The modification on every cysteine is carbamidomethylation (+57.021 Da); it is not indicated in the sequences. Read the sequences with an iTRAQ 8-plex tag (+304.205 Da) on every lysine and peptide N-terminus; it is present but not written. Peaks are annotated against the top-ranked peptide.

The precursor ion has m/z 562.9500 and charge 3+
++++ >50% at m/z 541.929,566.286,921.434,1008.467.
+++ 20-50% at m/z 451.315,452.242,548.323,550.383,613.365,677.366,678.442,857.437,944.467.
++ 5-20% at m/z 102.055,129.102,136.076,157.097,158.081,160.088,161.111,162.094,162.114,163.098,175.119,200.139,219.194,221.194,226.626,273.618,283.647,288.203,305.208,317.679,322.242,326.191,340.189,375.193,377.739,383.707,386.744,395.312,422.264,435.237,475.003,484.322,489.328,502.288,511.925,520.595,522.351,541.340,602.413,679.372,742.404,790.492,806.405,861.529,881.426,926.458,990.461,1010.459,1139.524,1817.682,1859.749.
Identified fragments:
175.12 → y1
288.20 → y2
435.24 → y3
548.32 → y4
677.37 → y5
806.41 → y6
921.43 → y7
1008.47 → y8
452.24 → b1
566.29 → b2
679.37 → b3
881.43 → b5
1010.46 → b6
1139.52 → b7
484.32 → y4-CH4SO
613.37 → y5-CH4SO
742.40 → y6-CH4SO
857.44 → y7-CH4SO
944.47 → y8-CH4SO
990.46 → y8-H2O
502.29 → b2-CH4SO
102.06 → immonium E
305.21 → tag ion
Sequence: M(ox)NLSDEEIM(ox)IR
Certainty: 0.99
Chemical formula: C62[13C]7H119N18[15N]O25S2
Monoisotopic mass: 1685.8271 Da
Error: +0.6 ppm
Intensity explained: 53%
Cleavages seen: 10 of 10
Order not fixed by the main ion series: none

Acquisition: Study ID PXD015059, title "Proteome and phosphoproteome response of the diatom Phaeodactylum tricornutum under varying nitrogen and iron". Sample organism: Phaeodactylum tricornutum. Sample details: material: cells; fraction: fraction 4. The instrument used was LTQ Orbitrap Velos.